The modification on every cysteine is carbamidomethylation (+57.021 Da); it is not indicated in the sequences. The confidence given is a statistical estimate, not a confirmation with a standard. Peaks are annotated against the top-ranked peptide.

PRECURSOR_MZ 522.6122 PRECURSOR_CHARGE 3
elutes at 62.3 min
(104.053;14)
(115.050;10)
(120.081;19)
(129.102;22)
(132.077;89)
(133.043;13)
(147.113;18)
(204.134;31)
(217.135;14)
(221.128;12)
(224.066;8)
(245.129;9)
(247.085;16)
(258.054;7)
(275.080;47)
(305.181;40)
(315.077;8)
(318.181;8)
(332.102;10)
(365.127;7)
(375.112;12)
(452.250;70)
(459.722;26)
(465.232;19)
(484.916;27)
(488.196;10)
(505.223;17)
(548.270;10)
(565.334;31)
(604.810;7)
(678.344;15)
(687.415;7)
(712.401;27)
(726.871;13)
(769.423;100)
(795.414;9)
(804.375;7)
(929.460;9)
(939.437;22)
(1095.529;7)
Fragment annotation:
mz,ion
147.113,y1 +K
804.375,y7
1095.529,y9 +YK
548.270,y9++
604.810,y10++ +I
678.344,y11++ +F
726.871,y12++ +P
484.916,y12+++
129.102,y1-H2O
120.081,Imm-F
Suggested sequence: LPFIYKEGELNDK (fairly confident, 90%)
Elemental formula: C73H112N16O22 | Calculated monoisotopic mass: 1564.8137 Da | Precursor error: +0.7 ppm | Matched intensity: 17% | Backbone bonds with an ion: 6 of 12 | Precursor neutral mass: 1564.815 Da
Probable second peptide in the scan: NCGFIFTGK (2+, m/z 522.25): y2 204.134, b2 275.080, y3 305.181, b3 332.102, y4 452.250, y5 565.334, y6 712.401, y7 769.423, y8 929.460

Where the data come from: Digested with trypsin. Spectra were recorded on Orbitrap Exploris 480 using HCD fragmentation.